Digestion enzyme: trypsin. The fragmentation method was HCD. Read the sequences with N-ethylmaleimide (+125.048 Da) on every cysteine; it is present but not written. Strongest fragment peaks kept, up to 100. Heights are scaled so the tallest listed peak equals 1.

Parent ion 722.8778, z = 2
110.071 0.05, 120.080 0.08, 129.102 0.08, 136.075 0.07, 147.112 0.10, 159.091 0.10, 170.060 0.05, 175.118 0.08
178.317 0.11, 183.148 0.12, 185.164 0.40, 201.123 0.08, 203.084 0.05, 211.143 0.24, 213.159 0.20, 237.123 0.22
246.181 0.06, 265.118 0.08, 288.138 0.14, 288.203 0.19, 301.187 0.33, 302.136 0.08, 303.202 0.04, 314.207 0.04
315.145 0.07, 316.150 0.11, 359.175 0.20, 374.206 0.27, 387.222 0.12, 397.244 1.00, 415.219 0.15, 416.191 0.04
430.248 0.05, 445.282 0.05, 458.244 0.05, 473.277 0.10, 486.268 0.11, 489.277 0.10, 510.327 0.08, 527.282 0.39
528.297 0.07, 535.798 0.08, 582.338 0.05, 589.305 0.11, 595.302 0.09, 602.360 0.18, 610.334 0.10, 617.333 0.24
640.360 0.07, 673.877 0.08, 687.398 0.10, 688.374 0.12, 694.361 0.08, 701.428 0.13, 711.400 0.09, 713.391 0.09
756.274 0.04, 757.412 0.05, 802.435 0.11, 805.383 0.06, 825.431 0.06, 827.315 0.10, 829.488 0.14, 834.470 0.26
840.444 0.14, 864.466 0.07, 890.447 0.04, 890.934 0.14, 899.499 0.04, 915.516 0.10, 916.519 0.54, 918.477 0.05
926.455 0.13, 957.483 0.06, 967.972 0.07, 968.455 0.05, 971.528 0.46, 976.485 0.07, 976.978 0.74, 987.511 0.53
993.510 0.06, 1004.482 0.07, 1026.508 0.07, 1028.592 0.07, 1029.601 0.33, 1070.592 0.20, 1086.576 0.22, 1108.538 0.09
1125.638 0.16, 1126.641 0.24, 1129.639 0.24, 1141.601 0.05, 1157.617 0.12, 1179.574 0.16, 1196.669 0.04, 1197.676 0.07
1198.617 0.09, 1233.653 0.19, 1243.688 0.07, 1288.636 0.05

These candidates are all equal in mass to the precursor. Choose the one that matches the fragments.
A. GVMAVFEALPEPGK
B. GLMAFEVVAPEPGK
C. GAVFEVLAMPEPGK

Select A (GVMAVFEALPEPGK).

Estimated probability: 0.99
What each peak is: 120.080 = immonium F; 129.102 = a2; 147.112 = y1; 288.138 = b3; 301.187 = y3; 359.175 = b4; 430.248 = a5; 458.244 = b5; 527.282 = y5; 640.360 = y6; 694.361 = y13++; 711.400 = y7; 805.383 = b8; 840.444 = y8; 918.477 = b9; 987.511 = y9; 1086.576 = y10; 1157.617 = y11; 1288.636 = y12
Likely co-fragmented peptide: ISDVLSQVLTNVR (2+, m/z 722.41): 175.118 = y1; 201.123 = b2; 316.150 = b3; 415.219 = b4; 489.277 = y4; 528.297 = b5; 602.360 = y5; 701.428 = y6; 829.488 = y7; 916.519 = y8; 1029.601 = y9; 1243.688 = y11